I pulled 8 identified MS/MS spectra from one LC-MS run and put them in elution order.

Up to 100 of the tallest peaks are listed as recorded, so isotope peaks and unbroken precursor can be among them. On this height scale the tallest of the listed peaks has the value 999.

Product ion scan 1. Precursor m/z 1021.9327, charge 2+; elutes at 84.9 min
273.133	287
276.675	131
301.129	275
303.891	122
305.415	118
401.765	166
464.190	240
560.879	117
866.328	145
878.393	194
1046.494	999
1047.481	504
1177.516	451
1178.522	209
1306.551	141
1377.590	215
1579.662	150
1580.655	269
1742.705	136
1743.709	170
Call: NWYSDAEMPASALQDGC[Carbamidomethyl]K
Confidence: 90%
PTMs: carbamidomethylation on C17
Backbone bonds with an ion: 7 of 17
From protein: Alkaline phosphatase (Alpi, F8VPQ6)
Residues whose order the peaks leave open: N1-W2, S4-D5, P9-A10, S11-K18
What each peak is: 878.393: y8 | 1046.494: y10 +PA | 1177.516: y11 +M | 1306.551: y12 +E | 1377.590: y13 +A | 1579.662: y15 +SD | 1742.705: y16 +Y | 301.129: b2 +NW | 464.190: b3 +Y | 866.328: b7 | 273.133: a2 | 1178.522: y11 isotope | 1580.655: y15 isotope | 1743.709: y16 isotope

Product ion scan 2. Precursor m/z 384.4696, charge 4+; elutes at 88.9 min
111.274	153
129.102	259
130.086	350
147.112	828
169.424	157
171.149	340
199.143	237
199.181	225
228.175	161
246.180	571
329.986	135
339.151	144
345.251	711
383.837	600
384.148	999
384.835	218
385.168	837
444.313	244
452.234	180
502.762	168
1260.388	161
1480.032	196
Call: LLHSHISDTSVVVK
Confidence: 90%
PTMs: none
Backbone bonds with an ion: 6 of 13
From protein: Keratin, type II cuticular 87 (Krt87, Q6IMF0)
Residues whose order the peaks leave open: L1-D8
What each peak is: 147.112: y1 +K | 246.180: y2 +V | 345.251: y3 +V | 444.313: y4 +V | 452.234: b8 2+ | 502.762: b9 2+ +T | 129.102: y1-H2O | 130.086: y1-NH3 | 199.181: a2 | 171.149: int VV-CO | 199.143: int VV

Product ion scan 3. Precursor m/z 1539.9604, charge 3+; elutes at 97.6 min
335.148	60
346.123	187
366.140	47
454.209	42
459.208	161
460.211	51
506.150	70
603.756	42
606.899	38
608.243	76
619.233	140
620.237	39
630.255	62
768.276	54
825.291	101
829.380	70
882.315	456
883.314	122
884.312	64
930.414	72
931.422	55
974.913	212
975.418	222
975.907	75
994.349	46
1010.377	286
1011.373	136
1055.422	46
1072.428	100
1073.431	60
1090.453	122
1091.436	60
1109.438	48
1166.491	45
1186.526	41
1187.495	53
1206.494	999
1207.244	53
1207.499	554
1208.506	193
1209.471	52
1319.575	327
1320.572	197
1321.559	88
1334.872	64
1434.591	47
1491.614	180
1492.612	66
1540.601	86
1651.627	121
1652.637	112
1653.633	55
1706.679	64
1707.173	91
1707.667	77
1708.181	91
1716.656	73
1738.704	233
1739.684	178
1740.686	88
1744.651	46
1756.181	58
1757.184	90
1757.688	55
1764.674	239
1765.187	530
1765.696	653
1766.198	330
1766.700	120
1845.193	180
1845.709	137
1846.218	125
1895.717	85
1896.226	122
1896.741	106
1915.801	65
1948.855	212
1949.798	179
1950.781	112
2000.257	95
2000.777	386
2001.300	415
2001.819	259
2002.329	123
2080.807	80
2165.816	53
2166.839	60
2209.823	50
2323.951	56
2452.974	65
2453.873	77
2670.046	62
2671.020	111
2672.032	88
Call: SEELC[Carbamidomethyl]PLTC[Carbamidomethyl]PPNSHYEQC[Carbamidomethyl]SYGC[Carbamidomethyl]PLSC[Carbamidomethyl]GDLPVQGGC[Carbamidomethyl]GSEC[Carbamidomethyl]R
Confidence: 99%
PTMs: carbamidomethylation on C5, carbamidomethylation on C9, carbamidomethylation on C18, carbamidomethylation on C22, carbamidomethylation on C26, carbamidomethylation on C35 and carbamidomethylation on C39
Backbone bonds with an ion: 22 of 39
From protein: Mucin-2 (Fcgbp, E9Q9C6)
Residues whose order the peaks leave open: S1-E3, P6-L7, P11-Y20, G21-C22, P23-L24, G36-E38, C39-R40
What each peak is: 335.148: y2 +C[Carbamidomethyl]R | 608.243: y5 +GSE | 768.276: y6 +C[Carbamidomethyl] | 825.291: y7 +G | 882.315: y8 +G | 1010.377: y9 +Q | 1109.438: y10 +V | 1206.494: y11 +P | 603.756: y11 2+ | 1319.575: y12 +L | 1434.591: y13 +D | 1491.614: y14 +G | 1651.627: y15 +C[Carbamidomethyl] | 1738.704: y16 +S | 1948.855: y18 +PL | 974.913: y18 2+ | 1764.674: y31 2+ | 346.123: b3 +SEE | 459.208: b4 +L | 619.233: b5 +C[Carbamidomethyl] | 829.380: b7 +PL | 930.414: b8 +T | 1090.453: b9 +C[Carbamidomethyl] | 1187.495: b10 +P | 2452.974: b20 | 2670.046: b22 +GC[Carbamidomethyl] | 1706.679: b29 2+ | 1091.436: y10-H2O | 1756.181: y31-NH3 2+ | 1072.428: b9-H2O | 630.255: int PLSC[Carbamidomethyl]GD | 460.211: b4 isotope | 620.237: b5 isotope | 883.314: y8 isotope | 884.312: y8 2nd isotope | 931.422: b8 isotope | 975.418: y18 2+ isotope | 1011.373: y9 isotope | 1073.431: b9-H2O isotope | 1207.499: y11 isotope | 1208.506: y11 2nd isotope | 1320.572: y12 isotope | 1492.612: y14 isotope | 1652.637: y15 isotope | 1653.633: y15 2nd isotope | 1707.173: b29 2+ isotope | 1707.667: b29 2+ 2nd isotope | 1708.181: b29 2+ 3rd isotope | 1765.187: y31 2+ isotope | 1765.696: y31 2+ 2nd isotope | 1766.198: y31 2+ 3rd isotope

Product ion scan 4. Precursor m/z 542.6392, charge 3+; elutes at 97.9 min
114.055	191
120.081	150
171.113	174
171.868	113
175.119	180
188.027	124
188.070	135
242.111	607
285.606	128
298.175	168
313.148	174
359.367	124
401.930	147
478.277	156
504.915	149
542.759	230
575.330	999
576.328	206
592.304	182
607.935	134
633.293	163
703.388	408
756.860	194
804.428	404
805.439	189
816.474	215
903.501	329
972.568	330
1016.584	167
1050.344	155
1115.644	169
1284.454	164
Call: [Acetyl]-AQAPTVIVTQPGFVR
Confidence: 99%
PTMs: acetylation on the N-terminus
Backbone bonds with an ion: 11 of 14
From protein: Placenta-specific gene 8 protein (Plac8, Q9JI48)
Residues whose order the peaks leave open: P4-T5, G12-V14
What each peak is: 175.119: y1 +R | 478.277: y4 +GFV | 575.330: y5 +P | 703.388: y6 +Q | 804.428: y7 +T | 903.501: y8 +V | 1016.584: y9 +I | 1115.644: y10 +V | 114.055: b1 +[Acetyl]-A | 242.111: b2 +Q | 313.148: b3 +A | 592.304: b6-H2O | 298.175: int PTV | 120.081: imm. F | 576.328: y5 isotope | 805.439: y7 isotope

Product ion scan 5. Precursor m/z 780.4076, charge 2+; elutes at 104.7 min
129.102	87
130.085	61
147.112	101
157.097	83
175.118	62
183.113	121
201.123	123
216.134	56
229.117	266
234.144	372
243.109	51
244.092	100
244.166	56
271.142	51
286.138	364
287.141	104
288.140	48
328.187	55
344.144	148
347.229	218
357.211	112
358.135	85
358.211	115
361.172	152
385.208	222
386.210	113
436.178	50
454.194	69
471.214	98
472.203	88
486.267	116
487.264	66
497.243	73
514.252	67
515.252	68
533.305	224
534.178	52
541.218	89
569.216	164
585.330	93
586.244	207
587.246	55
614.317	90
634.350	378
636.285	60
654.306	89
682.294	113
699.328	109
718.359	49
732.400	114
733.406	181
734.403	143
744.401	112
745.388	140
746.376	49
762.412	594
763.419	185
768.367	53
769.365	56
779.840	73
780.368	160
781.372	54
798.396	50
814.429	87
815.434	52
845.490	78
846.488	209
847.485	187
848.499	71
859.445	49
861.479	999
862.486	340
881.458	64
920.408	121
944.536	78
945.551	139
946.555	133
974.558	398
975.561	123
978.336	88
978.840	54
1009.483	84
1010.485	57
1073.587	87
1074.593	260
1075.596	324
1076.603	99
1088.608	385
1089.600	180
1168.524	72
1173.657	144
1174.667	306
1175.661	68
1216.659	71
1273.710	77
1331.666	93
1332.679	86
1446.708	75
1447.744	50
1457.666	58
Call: LDDQNLVQTWLSK
Confidence: 99%
PTMs: none
Backbone bonds with an ion: 12 of 12
From protein: Alkaline phosphatase (Alpi, F8VPQ6)
Residues whose order the peaks leave open: none
What each peak is: 147.112: y1 +K | 234.144: y2 +S | 347.229: y3 +L | 533.305: y4 +W | 634.350: y5 +T | 762.412: y6 +Q | 861.479: y7 +V | 974.558: y8 +L | 1088.608: y9 +N | 1216.659: y10 +Q | 1446.708: y12 +DD | 229.117: b2 +LD | 344.144: b3 +D | 472.203: b4 +Q | 586.244: b5 +N | 699.328: b6 +L | 798.396: b7 +V | 129.102: y1-H2O | 130.085: y1-NH3 | 216.134: y2-H2O | 744.401: y6-H2O | 745.388: y6-NH3 | 454.194: b4-H2O | 569.216: b5-NH3 | 1009.483: b9-H2O | 201.123: a2 | 243.109: int QN | 244.092: int DQ | 358.135: int DQN | 471.214: int DQNL | 587.246: b5 isotope | 763.419: y6 isotope | 862.486: y7 isotope | 975.561: y8 isotope | 1010.485: b9-H2O isotope
Apparently also in the isolation window: VGEVVEVIFVGANPK [z=2] - 157.097: b2 | 244.166: y2 | 286.138: b3 | 385.208: b4 | 486.267: y5 | 585.330: y6 | 732.400: y7 | 845.490: y8 | 1073.587: y10

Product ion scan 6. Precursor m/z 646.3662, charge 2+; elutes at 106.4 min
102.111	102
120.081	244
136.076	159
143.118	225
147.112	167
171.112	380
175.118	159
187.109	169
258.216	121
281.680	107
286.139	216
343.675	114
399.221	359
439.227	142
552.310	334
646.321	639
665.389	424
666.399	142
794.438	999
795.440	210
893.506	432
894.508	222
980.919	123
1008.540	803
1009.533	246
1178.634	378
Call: LGLDVEIITYR
Confidence: 99%
PTMs: none
Backbone bonds with an ion: 9 of 10
Residues whose order the peaks leave open: T9-Y10
What each peak is: 175.118: y1 +R | 439.227: y3 +TY | 552.310: y4 +I | 665.389: y5 +I | 794.438: y6 +E | 893.506: y7 +V | 1008.540: y8 +D | 1178.634: y10 +GL | 171.112: b2 +LG | 399.221: b4 +LD | 143.118: a2 | 286.139: int GLD | 136.076: imm. Y | 795.440: y6 isotope | 894.508: y7 isotope

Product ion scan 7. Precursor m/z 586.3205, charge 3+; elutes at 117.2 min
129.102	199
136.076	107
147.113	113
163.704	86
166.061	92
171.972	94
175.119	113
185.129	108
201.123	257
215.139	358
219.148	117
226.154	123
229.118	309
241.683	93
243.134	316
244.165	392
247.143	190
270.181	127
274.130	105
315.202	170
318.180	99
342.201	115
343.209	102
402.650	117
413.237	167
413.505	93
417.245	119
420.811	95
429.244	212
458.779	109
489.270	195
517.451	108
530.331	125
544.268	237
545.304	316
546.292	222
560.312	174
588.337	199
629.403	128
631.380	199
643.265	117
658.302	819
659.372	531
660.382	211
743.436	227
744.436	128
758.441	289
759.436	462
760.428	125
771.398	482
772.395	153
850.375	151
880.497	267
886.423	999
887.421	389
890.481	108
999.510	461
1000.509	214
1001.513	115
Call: LEVFVAVLDINDNAPK
Confidence: 99%
PTMs: none
Backbone bonds with an ion: 13 of 15
From protein: Cadherin-related family member 5 (Cdhr5, Q8VHF2)
Residues whose order the peaks leave open: L1-E2, I10-N11
What each peak is: 147.113: y1 +K | 244.165: y2 +P | 315.202: y3 +A | 429.244: y4 +N | 544.268: y5 +D | 771.398: y7 +IN | 886.423: y8 +D | 999.510: y9 +L | 243.134: b2 +LE | 342.201: b3 +V | 489.270: b4 +F | 588.337: b5 +V | 659.372: b6 +A | 758.441: b7 +V | 129.102: y1-H2O | 226.154: y2-H2O | 215.139: a2 | 631.380: a6 | 201.123: int EV-CO | 219.148: int VF-CO | 229.118: int EV | 247.143: int VF | 270.181: int VAV | 318.180: int FVA | 417.245: int VFVA | 772.395: y7 isotope | 887.421: y8 isotope | 1000.509: y9 isotope | 1001.513: y9 2nd isotope

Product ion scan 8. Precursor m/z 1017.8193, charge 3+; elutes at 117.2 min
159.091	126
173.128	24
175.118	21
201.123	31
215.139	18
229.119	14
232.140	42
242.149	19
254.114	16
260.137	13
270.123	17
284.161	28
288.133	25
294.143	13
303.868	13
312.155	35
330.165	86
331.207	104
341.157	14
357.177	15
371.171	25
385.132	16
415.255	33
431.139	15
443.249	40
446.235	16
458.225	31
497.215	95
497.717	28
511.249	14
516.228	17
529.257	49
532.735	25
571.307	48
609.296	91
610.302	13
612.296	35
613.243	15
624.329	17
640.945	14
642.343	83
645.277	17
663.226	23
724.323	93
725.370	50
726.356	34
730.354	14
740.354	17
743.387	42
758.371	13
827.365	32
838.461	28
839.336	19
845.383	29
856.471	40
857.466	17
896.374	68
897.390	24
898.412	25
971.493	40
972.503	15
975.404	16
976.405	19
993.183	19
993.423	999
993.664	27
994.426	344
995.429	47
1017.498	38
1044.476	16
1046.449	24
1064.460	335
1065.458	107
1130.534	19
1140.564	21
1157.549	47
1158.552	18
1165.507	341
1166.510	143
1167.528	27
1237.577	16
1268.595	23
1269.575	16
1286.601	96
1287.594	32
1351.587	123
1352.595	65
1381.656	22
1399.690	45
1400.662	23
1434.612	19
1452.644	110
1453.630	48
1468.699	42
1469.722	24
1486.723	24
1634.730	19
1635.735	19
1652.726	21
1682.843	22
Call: ITDLQATLDGEEISLTWTAPGDDYDVGR
Confidence: 99%
PTMs: none
Backbone bonds with an ion: 23 of 27
Residues whose order the peaks leave open: I1-T2, G10-E12, G21-D22
What each peak is: 175.118: y1 +R | 232.140: y2 +G | 331.207: y3 +V | 446.235: y4 +D | 609.296: y5 +Y | 724.323: y6 +D | 896.374: y8 +GD | 993.423: y9 +P | 497.215: y9 2+ | 1064.460: y10 +A | 532.735: y10 2+ | 1165.507: y11 +T | 1351.587: y12 +W | 1452.644: y13 +T | 215.139: b2 +IT | 330.165: b3 +D | 443.249: b4 +L | 571.307: b5 +Q | 642.343: b6 +A | 743.387: b7 +T | 856.471: b8 +L | 971.493: b9 +D | 1286.601: b12 +GEE | 1399.690: b13 +I | 1486.723: b14 +S | 975.404: y9-H2O | 976.405: y9-NH3 | 1046.449: y10-H2O | 1434.612: y13-H2O | 1634.730: y15-H2O | 312.155: b3-H2O | 624.329: b6-H2O | 838.461: b8-H2O | 1268.595: b12-H2O | 1269.575: b12-NH3 | 1468.699: b14-H2O | 1682.843: b16-H2O | 415.255: a4 | 173.128: int IS-CO | 201.123: int IS | 229.119: int DL | 242.149: int LQ | 260.137: int TW-CO | 270.123: int TW-H2O | 288.133: int TW | 357.177: int DLQ | 385.132: int PGDD | 431.139: int DGEE | 458.225: int TDLQ | 663.226: int PGDDYD | 159.091: imm. W | 497.717: y9 2+ isotope | 610.302: y5 isotope | 972.503: b9 isotope | 994.426: y9 isotope | 995.429: y9 2nd isotope | 1065.458: y10 isotope | 1166.510: y11 isotope | 1287.594: b12 isotope | 1352.595: y12 isotope | 1635.735: y15-H2O isotope

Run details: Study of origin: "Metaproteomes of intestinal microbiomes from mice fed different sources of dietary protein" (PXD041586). Recorded for this sample: strain: C57BL/6J; material: feces; treatment: 20% casein protein diet. Enzymatic digestion was performed using trypsin. Acquired on Q Exactive HF with HCD.